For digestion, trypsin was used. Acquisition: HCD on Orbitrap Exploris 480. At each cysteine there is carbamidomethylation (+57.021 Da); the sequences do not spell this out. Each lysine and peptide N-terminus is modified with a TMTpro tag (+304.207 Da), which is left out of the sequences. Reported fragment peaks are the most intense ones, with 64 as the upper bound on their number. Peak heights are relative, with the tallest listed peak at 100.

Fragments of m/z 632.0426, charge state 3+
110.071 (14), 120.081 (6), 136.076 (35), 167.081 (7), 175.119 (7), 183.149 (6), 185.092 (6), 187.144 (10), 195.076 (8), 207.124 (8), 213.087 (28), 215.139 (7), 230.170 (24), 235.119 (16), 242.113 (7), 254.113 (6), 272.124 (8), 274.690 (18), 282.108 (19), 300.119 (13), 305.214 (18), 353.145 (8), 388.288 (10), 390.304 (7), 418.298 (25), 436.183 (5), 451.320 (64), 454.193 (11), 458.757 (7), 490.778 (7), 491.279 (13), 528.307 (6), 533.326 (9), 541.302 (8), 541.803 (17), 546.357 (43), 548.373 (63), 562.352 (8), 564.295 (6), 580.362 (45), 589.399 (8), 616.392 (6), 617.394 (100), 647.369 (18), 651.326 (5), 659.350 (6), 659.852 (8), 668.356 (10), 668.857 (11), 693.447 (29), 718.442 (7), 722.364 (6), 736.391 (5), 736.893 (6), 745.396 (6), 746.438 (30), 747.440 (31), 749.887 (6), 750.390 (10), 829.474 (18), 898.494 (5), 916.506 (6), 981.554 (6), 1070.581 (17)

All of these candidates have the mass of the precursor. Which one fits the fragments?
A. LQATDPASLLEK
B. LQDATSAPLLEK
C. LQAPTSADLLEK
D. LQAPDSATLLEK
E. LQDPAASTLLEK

The answer is D.

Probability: 0.99
Peak labels: 451.32: y1 +K; 580.36: y2 +E; 693.45: y3 +L; 533.33: y7++; 418.30: b1 +L; 546.36: b2 +Q; 617.39: b3 +A; 829.47: b5 +PD; 916.51: b6 +S; 562.35: y2-H2O; 898.49: b6-H2O; 1070.58: b8-H2O; 390.30: a1; 589.40: a3; 282.11: int. PDS-H2O; 300.12: int. PDS; 305.21: tag ion